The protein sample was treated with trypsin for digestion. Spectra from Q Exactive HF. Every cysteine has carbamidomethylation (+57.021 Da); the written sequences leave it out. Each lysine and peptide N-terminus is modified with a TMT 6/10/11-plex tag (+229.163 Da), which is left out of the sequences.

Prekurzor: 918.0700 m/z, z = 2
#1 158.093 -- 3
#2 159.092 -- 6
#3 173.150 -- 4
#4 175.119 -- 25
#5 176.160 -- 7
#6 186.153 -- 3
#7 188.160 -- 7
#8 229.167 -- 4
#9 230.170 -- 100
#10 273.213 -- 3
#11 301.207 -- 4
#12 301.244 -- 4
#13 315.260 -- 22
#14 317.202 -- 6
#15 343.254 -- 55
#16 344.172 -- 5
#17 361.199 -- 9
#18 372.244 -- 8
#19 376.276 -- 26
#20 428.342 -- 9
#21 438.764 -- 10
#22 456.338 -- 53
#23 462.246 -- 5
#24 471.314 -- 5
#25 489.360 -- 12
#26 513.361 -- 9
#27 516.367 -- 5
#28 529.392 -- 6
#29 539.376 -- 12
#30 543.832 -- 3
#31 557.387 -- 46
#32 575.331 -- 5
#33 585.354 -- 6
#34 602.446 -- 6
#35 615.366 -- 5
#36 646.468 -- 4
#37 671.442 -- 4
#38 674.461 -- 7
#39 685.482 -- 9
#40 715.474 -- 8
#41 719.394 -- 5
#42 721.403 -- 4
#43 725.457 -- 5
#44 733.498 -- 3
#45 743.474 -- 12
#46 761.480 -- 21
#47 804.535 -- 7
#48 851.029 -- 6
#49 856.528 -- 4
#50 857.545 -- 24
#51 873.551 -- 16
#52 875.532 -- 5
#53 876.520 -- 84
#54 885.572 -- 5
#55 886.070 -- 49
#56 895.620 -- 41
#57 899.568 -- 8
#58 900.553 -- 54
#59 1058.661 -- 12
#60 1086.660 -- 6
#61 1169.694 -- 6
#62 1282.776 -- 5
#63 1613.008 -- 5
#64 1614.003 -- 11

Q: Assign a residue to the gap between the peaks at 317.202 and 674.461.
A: Observed difference: 357.259. Matching residue: lysine (K) with a TMT 6/10/11-plex tag. Residue mass: 357.258.

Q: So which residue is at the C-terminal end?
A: K, lysine.

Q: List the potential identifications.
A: SKSDPIM(+15.99)LLK (confident)

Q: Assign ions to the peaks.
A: 230.170 tag ion, 317.202 b1, 376.276 y1, 489.360 y2, 543.832 b6++, 602.446 y3, 646.468 a2, 674.461 b2, 685.482 y4-CH4SO, 733.498 a3, 876.520 b4, 886.070 precursor-CH4SO++, 895.620 y6-CH4SO, 1058.661 a6, 1086.660 b6, 1169.694 b7-CH4SO, 1282.776 b8-CH4SO

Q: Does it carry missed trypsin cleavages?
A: The missed-cleavage count is 1, with no cut after K2.

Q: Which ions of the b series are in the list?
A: b1, b2, b4 and b6.